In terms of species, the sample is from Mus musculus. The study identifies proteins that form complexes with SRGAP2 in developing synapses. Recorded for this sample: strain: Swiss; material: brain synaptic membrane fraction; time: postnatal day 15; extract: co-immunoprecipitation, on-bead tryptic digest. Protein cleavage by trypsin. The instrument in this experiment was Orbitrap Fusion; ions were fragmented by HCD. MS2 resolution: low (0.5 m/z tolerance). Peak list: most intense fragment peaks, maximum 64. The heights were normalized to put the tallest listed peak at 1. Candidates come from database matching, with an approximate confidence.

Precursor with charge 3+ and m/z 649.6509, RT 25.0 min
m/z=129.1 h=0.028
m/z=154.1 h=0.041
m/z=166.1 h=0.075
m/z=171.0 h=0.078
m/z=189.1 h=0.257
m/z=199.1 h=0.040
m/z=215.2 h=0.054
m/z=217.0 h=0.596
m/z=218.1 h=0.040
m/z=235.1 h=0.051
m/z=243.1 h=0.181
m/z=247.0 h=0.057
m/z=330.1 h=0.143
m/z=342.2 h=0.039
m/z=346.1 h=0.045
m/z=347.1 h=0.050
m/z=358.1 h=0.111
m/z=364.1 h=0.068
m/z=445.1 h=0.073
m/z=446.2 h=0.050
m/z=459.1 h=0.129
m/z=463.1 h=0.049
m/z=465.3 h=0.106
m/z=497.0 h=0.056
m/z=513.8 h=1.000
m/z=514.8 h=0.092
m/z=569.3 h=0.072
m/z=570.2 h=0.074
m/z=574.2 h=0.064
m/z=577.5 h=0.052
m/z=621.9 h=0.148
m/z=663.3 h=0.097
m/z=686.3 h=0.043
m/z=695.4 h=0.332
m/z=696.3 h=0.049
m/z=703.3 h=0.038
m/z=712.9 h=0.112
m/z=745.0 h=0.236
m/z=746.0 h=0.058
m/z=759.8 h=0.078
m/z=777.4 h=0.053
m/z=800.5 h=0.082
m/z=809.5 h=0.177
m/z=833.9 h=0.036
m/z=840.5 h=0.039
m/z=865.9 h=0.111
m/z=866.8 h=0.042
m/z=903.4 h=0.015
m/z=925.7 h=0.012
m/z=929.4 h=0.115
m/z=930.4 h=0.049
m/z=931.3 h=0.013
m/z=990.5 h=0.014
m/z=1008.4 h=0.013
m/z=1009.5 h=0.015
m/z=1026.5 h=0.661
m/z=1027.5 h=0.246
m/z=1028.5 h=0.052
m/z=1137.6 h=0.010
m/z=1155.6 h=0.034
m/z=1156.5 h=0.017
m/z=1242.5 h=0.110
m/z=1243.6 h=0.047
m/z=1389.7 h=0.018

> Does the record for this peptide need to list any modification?
Yes, report oxidation on M6.

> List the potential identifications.
- SEIEVM(ox)SEPPEEKVTAR [0.99]

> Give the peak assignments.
[(189.1, "a2"), (199.1, "b2-H2O"), (217.0, "b2"), (330.1, "b3"), (347.1, "y3"), (459.1, "b4"), (465.3, "y8++"), (513.8, "y9++"), (569.3, "y10-H2O++"), (574.2, "y5"), (621.9, "y11++"), (695.4, "y12++"), (703.3, "y6"), (745.0, "y13++"), (800.5, "y14-H2O++ or b14++"), (809.5, "y14++"), (865.9, "y15++"), (929.4, "y8"), (1026.5, "y9"), (1027.5, "y9 iso1"), (1155.6, "y10"), (1156.5, "y10 iso1"), (1242.5, "y11"), (1243.6, "y11 iso1"), (1389.7, "y12")]

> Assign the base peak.
m/z 513.8, ion y9++, the last 9 residues (PPEEKVTAR), charge 2+.

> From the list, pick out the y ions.
y3, y5, y6, y8, y9, y10, y11, y12, y13, y14 and y15.

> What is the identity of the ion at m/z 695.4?
m/z 695.4: y12++, the last 12 residues (MSEPPEEKVTAR), charge 2+.

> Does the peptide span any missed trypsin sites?
1, located after K13.